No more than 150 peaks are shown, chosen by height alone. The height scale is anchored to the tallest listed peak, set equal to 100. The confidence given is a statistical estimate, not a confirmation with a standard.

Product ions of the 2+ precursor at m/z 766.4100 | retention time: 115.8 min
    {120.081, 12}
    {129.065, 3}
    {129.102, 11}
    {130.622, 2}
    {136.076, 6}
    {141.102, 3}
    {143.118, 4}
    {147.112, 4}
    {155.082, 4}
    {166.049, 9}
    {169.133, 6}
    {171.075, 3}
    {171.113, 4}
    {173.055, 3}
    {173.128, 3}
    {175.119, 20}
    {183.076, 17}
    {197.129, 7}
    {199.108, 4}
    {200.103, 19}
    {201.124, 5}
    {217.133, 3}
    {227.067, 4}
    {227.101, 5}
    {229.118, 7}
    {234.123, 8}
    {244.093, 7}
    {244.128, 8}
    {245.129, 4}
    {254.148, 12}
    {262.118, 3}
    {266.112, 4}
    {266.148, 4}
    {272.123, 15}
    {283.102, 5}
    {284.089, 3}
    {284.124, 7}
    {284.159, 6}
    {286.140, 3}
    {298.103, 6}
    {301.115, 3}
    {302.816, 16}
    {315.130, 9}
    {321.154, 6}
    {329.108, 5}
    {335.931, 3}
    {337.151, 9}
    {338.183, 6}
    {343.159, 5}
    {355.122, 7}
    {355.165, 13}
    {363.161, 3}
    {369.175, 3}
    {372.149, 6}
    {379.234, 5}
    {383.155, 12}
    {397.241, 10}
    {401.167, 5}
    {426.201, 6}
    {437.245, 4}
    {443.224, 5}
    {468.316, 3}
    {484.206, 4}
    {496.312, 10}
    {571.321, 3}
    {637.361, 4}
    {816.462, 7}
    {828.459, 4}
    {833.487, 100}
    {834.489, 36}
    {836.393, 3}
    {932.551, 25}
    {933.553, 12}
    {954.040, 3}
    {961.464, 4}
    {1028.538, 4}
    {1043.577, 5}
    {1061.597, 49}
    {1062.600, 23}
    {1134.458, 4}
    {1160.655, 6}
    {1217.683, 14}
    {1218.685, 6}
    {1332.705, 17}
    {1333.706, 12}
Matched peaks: 175.119 y1, 338.183 y2, 437.245 y3, 637.361 y5, 833.487 y7, 932.551 y8, 1061.597 y9, 1160.655 y10, 1217.683 y11, 1332.705 y12, 200.103 b2, 315.130 b3, 372.149 b4, 321.154 y2-NH3, 816.462 y7-NH3, 1043.577 y9-H2O, 183.076 b2-NH3, 298.103 b3-NH3, 355.122 b4-NH3, 169.133 int VP-CO, 173.055 int DG, 173.128 int SL-CO, 197.129 int VP, 201.124 int SL, 229.118 int VE, 244.093 int QD, 266.148 int PVS-H2O, 272.123 int DGV, 284.159 int PVS, 286.140 int GVE, 301.115 int QDG, 397.241 int PVSL, 401.167 int DGVE, 496.312 int PVSLV, 136.076 Imm-Y, 834.489 y7 13C, 933.553 y8 13C, 1062.600 y9 13C, 1218.685 y11 13C, 1333.706 y12 13C
Top hit: AQDGVEVPVSLVYR
Probability correct: 99%
Elemental formula: C68H110N18O22; Monoisotopic mass: 1530.8042 Da; Error: +0.8 ppm; Intensity explained: 68%; Bond coverage: 10 of 13; From protein: Protease II (Oligopeptidase B) (ptrB, B4EY63)

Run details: The study's record names Candida albicans and Proteus mirabilis HI4320. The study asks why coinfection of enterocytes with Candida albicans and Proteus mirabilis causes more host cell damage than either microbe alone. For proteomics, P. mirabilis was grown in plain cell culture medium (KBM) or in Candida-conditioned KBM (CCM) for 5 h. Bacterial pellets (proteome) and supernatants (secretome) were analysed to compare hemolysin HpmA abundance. Conditions of this sample: strain: HI4320; medium: KBM cell culture medium; treatment: none (unconditioned medium); time: 5 h. Proteins were subjected to digestion with trypsin. Spectrometer: Q Exactive HF.